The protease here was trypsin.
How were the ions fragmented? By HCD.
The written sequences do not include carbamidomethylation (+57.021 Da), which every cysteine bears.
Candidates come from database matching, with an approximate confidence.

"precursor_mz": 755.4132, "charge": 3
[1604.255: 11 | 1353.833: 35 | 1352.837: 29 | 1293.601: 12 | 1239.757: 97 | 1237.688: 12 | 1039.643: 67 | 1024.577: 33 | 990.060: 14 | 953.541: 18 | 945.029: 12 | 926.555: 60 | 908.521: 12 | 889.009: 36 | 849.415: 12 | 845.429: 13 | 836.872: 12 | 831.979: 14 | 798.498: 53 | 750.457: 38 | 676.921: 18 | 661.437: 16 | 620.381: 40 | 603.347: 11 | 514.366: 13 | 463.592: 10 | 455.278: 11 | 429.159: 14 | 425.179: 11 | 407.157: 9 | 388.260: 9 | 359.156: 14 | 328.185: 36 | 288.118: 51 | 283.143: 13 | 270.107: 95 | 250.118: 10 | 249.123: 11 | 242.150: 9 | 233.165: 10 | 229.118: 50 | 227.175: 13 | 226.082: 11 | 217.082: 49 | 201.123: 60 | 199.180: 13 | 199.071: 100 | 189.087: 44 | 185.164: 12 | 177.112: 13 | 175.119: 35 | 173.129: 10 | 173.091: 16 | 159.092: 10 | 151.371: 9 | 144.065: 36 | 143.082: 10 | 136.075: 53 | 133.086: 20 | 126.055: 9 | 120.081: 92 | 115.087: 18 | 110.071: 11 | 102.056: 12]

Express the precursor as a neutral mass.
From (m/z − 1.00728) × 3 we get 2263.218 Da.

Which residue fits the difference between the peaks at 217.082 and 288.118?
The difference is 71.036, which corresponds to alanine (A), residue mass 71.037.

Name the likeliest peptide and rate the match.
DTAAENYFLSILQHFLLIR - fairly confident

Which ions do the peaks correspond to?
mz,ion
102.056,imm. E
110.071,imm. H
115.087,internal AA-CO
120.081,imm. F
136.075,imm. Y
143.082,internal AA
173.091,internal TA
173.129,internal LS-CO
175.119,y1
189.087,a2
199.071,b2-H2O
199.180,internal IL-CO
201.123,internal LS
217.082,b2
227.175,internal IL
242.150,internal LQ
270.107,b3-H2O
288.118,b3
359.156,b4
407.157,internal ENY
425.179,internal NYF
514.366,y4
620.381,y10^2
661.437,y5
676.921,y11^2
750.457,y12^2
798.498,y6
831.979,y13^2
889.009,y14^2
926.555,y7
953.541,y15^2
1024.577,y17^2
1039.643,y8
1239.757,y10
1352.837,y11
1353.833,y11 13C